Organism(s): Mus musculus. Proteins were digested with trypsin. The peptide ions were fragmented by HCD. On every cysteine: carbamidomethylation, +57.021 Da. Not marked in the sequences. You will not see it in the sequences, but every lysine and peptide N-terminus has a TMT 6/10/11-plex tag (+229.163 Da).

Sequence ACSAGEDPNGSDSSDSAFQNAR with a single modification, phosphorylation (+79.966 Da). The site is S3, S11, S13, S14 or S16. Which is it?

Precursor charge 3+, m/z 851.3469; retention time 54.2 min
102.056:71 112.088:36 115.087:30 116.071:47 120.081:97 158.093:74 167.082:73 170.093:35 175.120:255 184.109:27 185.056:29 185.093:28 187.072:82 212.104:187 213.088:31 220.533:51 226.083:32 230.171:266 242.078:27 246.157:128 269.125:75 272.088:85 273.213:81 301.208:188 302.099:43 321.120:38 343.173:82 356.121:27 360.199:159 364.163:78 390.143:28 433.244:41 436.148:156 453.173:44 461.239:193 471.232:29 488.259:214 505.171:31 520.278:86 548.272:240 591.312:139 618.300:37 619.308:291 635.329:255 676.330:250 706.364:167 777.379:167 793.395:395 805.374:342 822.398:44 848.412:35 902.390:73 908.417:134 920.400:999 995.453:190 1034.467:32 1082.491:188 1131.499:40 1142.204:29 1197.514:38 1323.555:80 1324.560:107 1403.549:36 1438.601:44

The modification is on S11: ACSAGEDPNGS(+79.97)DSSDSAFQNAR. S11 fits y10 at 1082.491 and y11 at 1197.514; the alternative, S13, fails to. Placement on S11 fits y9 at 995.453, y10 at 1082.491 and y11 at 1197.514; placement on S14 does not. y7 at 793.395, y9 at 995.453 and y10 at 1082.491 will fit S11 but will not fit S16.

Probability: 99%
Annotated peaks: 102.056 = immonium E, 112.088 = immonium R-NH3, 120.081 = immonium F, 158.093 = y1-NH3, 175.120 = y1, 184.109 = int PN-CO, 185.093 = int DP-CO, 187.072 = int GE, 212.104 = int PN, 213.088 = int DP, 230.171 = cleaved tag, 246.157 = y2, 269.125 = int PNG, 273.213 = a1, 301.208 = b1, 302.099 = int GED, 343.173 = y3-NH3, 360.199 = y3, 433.244 = a2, 461.239 = b2, 471.232 = y4-NH3, 488.259 = y4, 520.278 = a3, 548.272 = b3, 591.312 = a4, 618.300 = y5-NH3, 619.308 = b4, 635.329 = y5, 676.330 = b5, 706.364 = y6, 777.379 = a6, 793.395 = y7, 805.374 = b6, 902.390 = b7-H2O, 908.417 = y8, 920.400 = b7, 995.453 = y9, 1082.491 = y10, 1131.499 = b9, 1197.514 = y11, 1323.555 = y13-H3PO4, 1324.560 = y13-H3PO4 M+1